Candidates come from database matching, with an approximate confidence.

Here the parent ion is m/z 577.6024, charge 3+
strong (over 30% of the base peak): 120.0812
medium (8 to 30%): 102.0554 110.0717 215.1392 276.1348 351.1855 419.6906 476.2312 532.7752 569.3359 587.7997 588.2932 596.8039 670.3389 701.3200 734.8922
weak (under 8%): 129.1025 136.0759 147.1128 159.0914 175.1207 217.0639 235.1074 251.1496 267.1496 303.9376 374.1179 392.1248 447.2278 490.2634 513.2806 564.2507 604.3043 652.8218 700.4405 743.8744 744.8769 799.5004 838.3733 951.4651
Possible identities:
1. C(pyrocam)TFFQILHHTC(cam)QR (75%)
Precursor neutral mass: 1729.785 Da
Fragment assignments:
* 120.0812 = imm. F
* 588.2932 = y9-NH3++
* 670.3389 = y10++
* 701.3200 = y5
* 532.7752 = y8++
* 419.6906 = y6++
* 596.8039 = y9++
* 587.7997 = y9-H2O++
* 110.0717 = imm. H
* 476.2312 = y7++
* 276.1348 = internal-FQ
* 838.3733 = y6
* 374.1179 = b3-H2O
* 564.2507 = y4
* 175.1207 = y1
* 217.0639 = a2
* 251.1496 = internal-LH
* 392.1248 = b3
* 743.8744 = y11++
* 951.4651 = y7
* 447.2278 = y10+++

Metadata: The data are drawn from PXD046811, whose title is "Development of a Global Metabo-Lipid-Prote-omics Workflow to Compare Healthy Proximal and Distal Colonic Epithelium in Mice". The sample analysed here came from Mus musculus. Sample details: genotype: wild type; health: healthy. Digestion protease: trypsin. Instrument used: Q Exactive HF-X. Fragmentation used: HCD.